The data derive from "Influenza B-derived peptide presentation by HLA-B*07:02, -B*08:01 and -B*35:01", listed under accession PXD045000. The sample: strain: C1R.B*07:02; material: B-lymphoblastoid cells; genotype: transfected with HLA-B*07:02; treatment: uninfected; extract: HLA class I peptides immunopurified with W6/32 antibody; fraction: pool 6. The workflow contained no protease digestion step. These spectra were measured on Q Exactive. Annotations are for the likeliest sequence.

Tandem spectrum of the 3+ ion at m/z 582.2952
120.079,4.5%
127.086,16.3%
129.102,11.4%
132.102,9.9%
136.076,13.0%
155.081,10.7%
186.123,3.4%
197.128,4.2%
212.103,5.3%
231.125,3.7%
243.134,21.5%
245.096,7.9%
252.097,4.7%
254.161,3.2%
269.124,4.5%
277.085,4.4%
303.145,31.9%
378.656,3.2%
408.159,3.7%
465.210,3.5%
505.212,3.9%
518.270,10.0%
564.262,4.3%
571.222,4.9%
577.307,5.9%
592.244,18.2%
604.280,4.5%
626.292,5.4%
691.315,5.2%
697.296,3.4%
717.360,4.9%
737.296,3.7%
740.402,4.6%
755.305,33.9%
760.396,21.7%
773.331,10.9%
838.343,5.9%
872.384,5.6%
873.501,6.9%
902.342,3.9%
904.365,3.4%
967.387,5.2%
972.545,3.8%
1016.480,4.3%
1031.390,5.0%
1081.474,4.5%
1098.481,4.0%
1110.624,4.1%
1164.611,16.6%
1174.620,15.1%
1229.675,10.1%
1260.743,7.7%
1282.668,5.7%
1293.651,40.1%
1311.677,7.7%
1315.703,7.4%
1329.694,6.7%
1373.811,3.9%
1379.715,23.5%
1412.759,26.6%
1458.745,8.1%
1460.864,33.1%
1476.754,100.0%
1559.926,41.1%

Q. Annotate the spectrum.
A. 303.145: y2 +HF; 518.270: y4 +SK; 760.396: y6 +LE; 972.545: y8 +VL; 1379.715: y11 +PYM(+15.99); 1476.754: y12 +P; 155.081: b2 +GP; 269.124: b3 +N; 626.292: b6 +PPY; 773.331: b7 +M(+15.99); 872.384: b8 +V; 1315.703: y11-CH4SO; 1412.759: y12-CH4SO; 1458.745: y12-H2O; 252.097: b3-NH3; 127.086: a2; 212.103: internal-PN; 243.134: internal-LE; 408.159: internal-PYM(+15.99); 505.212: internal-PPYM(+15.99); 604.280: internal-PPYM(+15.99)V; 717.360: internal-PPYM(+15.99)VL; 120.079: imm(F); 136.076: imm(Y)

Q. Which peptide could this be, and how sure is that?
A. GPNPPYM(+15.99)VLLESKHF (very high)

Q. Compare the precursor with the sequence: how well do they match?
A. That is an error of -0.9 ppm, since the calculated m/z is 582.2958.

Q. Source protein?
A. Nicastrin (NCSTN, Q92542), residues 89 to 103.

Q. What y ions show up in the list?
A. y2, y4, y6, y8, y11 and y12.

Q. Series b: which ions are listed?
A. b2, b3, b6, b7 and b8.